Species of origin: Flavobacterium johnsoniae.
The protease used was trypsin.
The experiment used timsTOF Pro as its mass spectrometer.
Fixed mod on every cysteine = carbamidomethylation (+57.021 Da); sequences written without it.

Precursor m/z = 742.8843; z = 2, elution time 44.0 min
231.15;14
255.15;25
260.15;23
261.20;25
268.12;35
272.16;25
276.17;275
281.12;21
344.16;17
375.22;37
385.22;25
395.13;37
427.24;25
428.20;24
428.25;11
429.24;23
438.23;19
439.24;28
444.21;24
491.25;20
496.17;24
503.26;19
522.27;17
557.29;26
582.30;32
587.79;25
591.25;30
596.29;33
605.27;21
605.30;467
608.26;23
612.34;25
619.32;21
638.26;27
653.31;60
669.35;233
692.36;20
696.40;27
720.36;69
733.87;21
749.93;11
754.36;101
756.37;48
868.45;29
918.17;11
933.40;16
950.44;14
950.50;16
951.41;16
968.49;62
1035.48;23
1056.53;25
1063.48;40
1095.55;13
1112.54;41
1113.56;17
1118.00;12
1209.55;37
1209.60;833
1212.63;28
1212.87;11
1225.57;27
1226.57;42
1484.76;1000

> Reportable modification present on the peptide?
No modifications to list.

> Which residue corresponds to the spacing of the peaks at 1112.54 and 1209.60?
The residue mass of proline (P) is 97.05, which matches the gap of 97.06.

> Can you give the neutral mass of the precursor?
1483.754 Da = 2 × (m/z − 1.00728).

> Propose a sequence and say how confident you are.
FKPGSTITYDDLK
Confidence: firm

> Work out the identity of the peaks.
| m/z | ion |
|---|---|
| 1484.76 | precursor |
| 1209.60 | y11 |
| 605.30 | y11²⁺ |
| 276.17 | b2 |
| 669.35 | y12²⁺ |
| 754.36 | y6 |
| 968.49 | y8 |
| 653.31 | y5 |
| 1112.54 | y10 |
| 375.22 | y3 |
| 596.29 | y11-H2O²⁺ |
| 1225.57 | b11 |
| 557.29 | int. PGSTIT |
| 733.87 | precursor-H2O²⁺ |
| 950.50 | y8-H2O |

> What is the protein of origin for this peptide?
NTE family protein (SAMN05444388_10988, A0A1M5S1J3), residues 377 to 389; it is shared, with other genes numbering 1.

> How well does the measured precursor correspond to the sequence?
theoretical_mz=742.8852; error=-1.2 ppm.